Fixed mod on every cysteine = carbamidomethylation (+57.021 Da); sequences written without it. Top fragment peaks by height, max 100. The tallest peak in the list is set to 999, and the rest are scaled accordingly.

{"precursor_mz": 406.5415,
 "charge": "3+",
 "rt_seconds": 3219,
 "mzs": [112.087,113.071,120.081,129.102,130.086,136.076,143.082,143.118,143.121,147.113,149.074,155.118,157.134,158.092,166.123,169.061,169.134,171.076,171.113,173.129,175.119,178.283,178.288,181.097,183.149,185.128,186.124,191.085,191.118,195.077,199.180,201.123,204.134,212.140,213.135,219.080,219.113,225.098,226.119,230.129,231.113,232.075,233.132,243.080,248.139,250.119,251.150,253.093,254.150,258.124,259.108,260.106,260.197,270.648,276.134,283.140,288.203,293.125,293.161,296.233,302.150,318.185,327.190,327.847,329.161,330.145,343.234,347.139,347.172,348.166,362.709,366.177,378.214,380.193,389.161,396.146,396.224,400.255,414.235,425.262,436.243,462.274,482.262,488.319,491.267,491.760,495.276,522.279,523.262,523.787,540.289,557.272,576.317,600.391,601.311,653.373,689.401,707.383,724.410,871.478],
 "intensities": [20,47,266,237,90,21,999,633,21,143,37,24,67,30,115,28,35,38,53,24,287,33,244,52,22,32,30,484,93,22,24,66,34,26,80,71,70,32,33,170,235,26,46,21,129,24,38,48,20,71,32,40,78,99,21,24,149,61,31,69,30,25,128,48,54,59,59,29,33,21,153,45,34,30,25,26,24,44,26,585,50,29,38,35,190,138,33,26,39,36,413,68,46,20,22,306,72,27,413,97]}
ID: SMQFALDHLR (prob. 99%)
Chemical formula: C53H84N16O15S | Monoisotopic mass: 1216.6023 Da | Precursor mass error: +0.3 ppm | Explained intensity: 49% | Measured neutral mass: 1216.603 Da
Identified fragments: 425.262 -> y3; 191.085 -> a2; 724.410 -> y6; 540.289 -> y4; 653.373 -> y5; 175.119 -> y1; 120.081 -> imm. F; 491.267 -> y8-H2O++; 362.709 -> y6++; 288.203 -> y2; 491.760 -> y8-NH3++; 248.139 -> int. QF-CO; 327.190 -> y5++; 270.648 -> y4++; 871.478 -> y7; 191.118 -> int. FA-CO; 213.135 -> y3++; 219.080 -> b2; 219.113 -> int. FA; 157.134 -> int. AL-CO; 436.243 -> y7++; 253.093 -> int. DH; 366.177 -> int. LDH; 260.106 -> int. MQ; 523.262 -> y4-NH3; 251.150 -> int. HL; 347.172 -> int. QFA; 225.098 -> int. DH-CO; 185.128 -> int. AL; 158.092 -> y1-NH3; 347.139 -> b3; 707.383 -> y6-NH3; 522.279 -> y4-H2O; 318.185 -> y5-H2O++; 276.134 -> int. QF; 112.087 -> imm. R-NH3

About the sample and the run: Sample organism: Escherichia coli. Anti-FLAG pulldown with TEV elution; sulfo-SDA crosslinking (50-1000 µM) with UV stimulation at 365 nm; LysC/trypsin digestion; Superdex peptide SEC fractionation; nanoLC on 50 cm EASY-Spray C18; Orbitrap Fusion Lumos DDA with HCD; xiSEARCH. Sample conditions: run type: fraction series; strain: K12; material: affinity pull-down eluate from cell lysate; genotype: SPA-tagged rpoB; treatment: anti-FLAG pull-down, bait RpoB; extract: sulfo-SDA crosslinked tryptic peptides, peptide size exclusion fraction; fraction: SEC fraction 11. The digesting enzyme was trypsin. The mass spectrometer used for acquisition was Orbitrap Fusion Lumos.